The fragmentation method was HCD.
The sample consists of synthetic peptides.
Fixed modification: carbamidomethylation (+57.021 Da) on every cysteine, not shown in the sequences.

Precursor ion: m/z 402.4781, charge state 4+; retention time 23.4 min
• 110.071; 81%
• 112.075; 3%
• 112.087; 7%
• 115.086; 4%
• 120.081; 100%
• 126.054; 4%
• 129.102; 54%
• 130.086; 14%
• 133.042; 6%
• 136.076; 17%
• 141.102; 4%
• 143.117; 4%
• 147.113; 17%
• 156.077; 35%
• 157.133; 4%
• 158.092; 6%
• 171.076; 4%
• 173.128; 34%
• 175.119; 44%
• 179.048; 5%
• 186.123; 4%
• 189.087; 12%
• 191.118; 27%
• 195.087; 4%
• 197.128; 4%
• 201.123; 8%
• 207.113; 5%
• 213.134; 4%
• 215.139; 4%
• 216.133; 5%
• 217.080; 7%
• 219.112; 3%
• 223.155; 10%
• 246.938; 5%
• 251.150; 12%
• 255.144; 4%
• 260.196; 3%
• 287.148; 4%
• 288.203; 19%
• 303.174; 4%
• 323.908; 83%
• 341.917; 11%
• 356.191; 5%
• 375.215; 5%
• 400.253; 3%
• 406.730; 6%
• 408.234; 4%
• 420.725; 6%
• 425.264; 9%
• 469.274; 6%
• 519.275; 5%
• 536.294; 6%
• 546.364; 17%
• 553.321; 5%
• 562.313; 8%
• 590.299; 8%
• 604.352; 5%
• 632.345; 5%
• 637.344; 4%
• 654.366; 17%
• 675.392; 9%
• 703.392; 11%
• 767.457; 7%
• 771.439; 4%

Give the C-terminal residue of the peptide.
That is arginine (R).

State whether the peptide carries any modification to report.
Modifications to report: none.

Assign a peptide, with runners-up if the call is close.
{"AFRQSIHLTQHLR": 0.99}

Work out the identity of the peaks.
175.119 y1
288.203 y2
425.264 y3
213.134 y3^2
553.321 y4
654.366 y5
767.457 y6
219.112 b2
375.215 b3
590.299 b5
703.392 b6
420.725 b7^2
158.092 y1-NH3
408.234 y3-NH3
536.294 y4-NH3
637.344 y5-NH3
287.148 b5-NH3^2
519.275 b9-NH3^2
191.118 a2
562.313 a5
675.392 a6
173.128 int. SI-CO
197.128 int. LT-H2O
201.123 int. SI
215.139 int. LT
223.155 int. IH-CO
251.150 int. IH
110.071 imm. H
112.087 imm. R-NH3
120.081 imm. F

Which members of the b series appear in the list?
b2, b3, b5, b6 and b7.